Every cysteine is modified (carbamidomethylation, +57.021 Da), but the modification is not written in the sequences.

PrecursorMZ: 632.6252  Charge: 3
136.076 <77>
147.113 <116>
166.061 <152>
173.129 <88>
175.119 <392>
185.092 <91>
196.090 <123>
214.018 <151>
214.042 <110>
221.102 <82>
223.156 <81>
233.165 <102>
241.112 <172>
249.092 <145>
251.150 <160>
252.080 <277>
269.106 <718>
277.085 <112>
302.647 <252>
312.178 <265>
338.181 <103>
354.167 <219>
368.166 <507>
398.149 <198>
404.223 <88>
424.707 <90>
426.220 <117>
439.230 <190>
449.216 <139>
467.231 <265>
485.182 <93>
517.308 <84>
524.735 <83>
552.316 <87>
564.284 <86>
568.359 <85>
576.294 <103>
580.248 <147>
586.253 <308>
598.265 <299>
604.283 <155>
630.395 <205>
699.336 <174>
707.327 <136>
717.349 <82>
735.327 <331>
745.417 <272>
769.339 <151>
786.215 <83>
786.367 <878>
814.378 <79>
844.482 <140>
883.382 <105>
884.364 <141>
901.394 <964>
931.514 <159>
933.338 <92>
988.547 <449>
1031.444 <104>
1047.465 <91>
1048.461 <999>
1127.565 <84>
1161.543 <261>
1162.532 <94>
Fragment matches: 175.119 is y1, 312.178 is y2, 426.220 is y3, 586.253 is y4, 699.336 is y5, 786.367 is y6, 901.394 is y7, 1048.461 is y8, 524.735 is y8^2+, 1161.543 is y9, 814.378 is y13^2+, 269.106 is b2, 398.149 is b3, 485.182 is b4, 598.265 is b5, 735.327 is b6, 368.166 is b6^2+, 424.707 is b7^2+, 769.339 is y6-NH3, 883.382 is y7-H2O, 884.364 is y7-NH3, 1031.444 is y8-NH3, 241.112 is a2, 707.327 is a6, 223.156 is internal LH-CO, 251.150 is internal LH, 338.181 is internal SLH
Possible identities:
1) MHESLHLFN[Deamidated]SICNHR (confidence 99%)
Elemental formula: C80H122N26O24S2; Matched intensity: 60%; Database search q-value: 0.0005; Measured neutral mass: 1894.854 Da; Order taken from the database: M1-H2

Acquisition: The study's record names Bos taurus and Mus musculus. Conditions of this sample: material: retina serial section; section number: 1. Proteins were cut into peptides with trypsin. Fragmentation by HCD; spectra measured on Q Exactive HF.